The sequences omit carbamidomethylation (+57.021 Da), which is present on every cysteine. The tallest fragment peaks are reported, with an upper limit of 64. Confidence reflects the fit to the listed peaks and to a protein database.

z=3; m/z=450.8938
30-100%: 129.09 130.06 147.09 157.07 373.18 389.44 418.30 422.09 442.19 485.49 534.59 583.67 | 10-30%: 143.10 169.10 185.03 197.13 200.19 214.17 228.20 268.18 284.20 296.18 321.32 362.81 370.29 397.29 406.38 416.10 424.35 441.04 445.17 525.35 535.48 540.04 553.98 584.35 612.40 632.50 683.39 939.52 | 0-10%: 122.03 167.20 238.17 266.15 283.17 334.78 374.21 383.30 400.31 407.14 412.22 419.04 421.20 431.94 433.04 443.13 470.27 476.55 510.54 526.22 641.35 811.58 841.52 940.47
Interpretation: SPVKAEAKS(+79.97)PEK
Confidence in the match: near certain, 99%
Elemental formula: C55H96N15O22P; Calculated mass: 1349.6592 Da; Intensity explained: 69%; Source protein: Neurofilament heavy polypeptide (NEFH, P12036); Organism: Homo sapiens; Precursor neutral mass: 1349.660 Da
Interpreted peaks:
y1-18 129.09
y1 147.09
a2 157.07
b2 185.03
b3-18 266.15
b3 284.20
y5^2 334.78
y6^2 370.29
y3 373.18
y3 isotope 374.21
y10^3 or y11-98^3 389.44
b8-18^2 397.29
b8^2 406.38
b4 412.22
prec-98^3 418.30
y8-98^2 421.20
y11^3 422.09
y4-98 442.19
y4-98 isotope 443.13
prec-18^3 445.17
y8^2 470.27
y9-98^2 485.49
y9-18^2 525.35
y9^2 534.59
y4 540.04
b11-98^2 553.98
y10^2 583.67
b6 612.40
y11^2 632.50
y6-98 641.35
b7 683.39
b8 811.58
y8 939.52
y8 isotope 940.47

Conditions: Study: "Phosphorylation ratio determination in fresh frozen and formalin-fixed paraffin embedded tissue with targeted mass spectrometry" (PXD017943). The origin of the sample is Homo sapiens. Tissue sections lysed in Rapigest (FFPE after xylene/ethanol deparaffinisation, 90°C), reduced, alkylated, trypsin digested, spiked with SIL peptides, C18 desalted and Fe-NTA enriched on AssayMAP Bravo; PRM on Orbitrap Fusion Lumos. Sample conditions: material: formalin-fixed paraffin-embedded brain tissue; clinical group: normal brain. Measurements were performed with Orbitrap Fusion Lumos as the instrument. Expect fragment mass errors of up to 0.5 m/z.